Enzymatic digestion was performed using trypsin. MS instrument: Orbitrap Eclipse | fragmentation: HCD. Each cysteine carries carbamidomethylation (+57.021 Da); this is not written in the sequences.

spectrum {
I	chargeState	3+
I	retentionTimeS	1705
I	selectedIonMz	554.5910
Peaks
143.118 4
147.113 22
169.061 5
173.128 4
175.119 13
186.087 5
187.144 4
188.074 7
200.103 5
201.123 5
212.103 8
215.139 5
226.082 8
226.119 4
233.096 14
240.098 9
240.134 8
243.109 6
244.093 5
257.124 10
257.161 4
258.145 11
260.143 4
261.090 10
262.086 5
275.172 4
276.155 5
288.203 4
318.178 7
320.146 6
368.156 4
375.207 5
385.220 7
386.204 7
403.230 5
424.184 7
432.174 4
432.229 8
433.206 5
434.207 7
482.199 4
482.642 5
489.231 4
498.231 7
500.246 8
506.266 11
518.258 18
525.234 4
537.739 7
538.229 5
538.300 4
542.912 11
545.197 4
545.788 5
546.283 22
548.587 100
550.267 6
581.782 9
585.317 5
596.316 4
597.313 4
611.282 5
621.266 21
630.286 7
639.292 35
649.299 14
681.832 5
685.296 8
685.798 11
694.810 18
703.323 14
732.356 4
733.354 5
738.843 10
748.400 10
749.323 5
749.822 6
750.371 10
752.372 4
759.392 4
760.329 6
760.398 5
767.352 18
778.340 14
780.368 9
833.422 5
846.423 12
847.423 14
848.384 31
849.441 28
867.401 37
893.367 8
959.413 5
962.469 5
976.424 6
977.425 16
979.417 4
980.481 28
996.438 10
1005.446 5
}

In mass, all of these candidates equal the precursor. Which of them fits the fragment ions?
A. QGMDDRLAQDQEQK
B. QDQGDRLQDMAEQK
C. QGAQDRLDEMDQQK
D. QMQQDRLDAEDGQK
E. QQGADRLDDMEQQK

C fits best.

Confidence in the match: very strong, 99%
Explained peaks: y1 = 147.11; y2 = 275.17; y3 = 403.23; y4 = 518.26; y5 = 649.30; y6 = 778.34; y7 = 893.37; y9 2+ = 581.78; y10 2+ = 639.29; y11 2+ = 703.32; y12 2+ = 738.84; y13 2+ = 767.35; b2 = 186.09; b3 = 257.12; y2-H2O = 257.16; y2-NH3 = 258.15; y3-H2O = 385.22; y3-NH3 = 386.20; y4-H2O = 500.25; y6-H2O = 760.33; y10-H2O 2+ = 630.29; y11-NH3 2+ = 694.81; b2-NH3 = 169.06; b3-NH3 = 240.10; b4-NH3 = 368.16; b5-H2O = 482.20; b6-NH3 2+ = 320.15; b7-NH3 = 752.37; b8-NH3 = 867.40; b9-NH3 = 996.44; b9-H2O 2+ = 498.23; b11-H2O 2+ = 621.27; b12-H2O 2+ = 685.30; b13-H2O 2+ = 749.32; b13-NH3 2+ = 749.82; precursor-H2O 3+ = 548.59; internal-AQ = 200.10; internal-EM-CO = 233.10; internal-QD = 244.09; internal-EM = 261.09; b12-H2O 2+ isotope = 685.80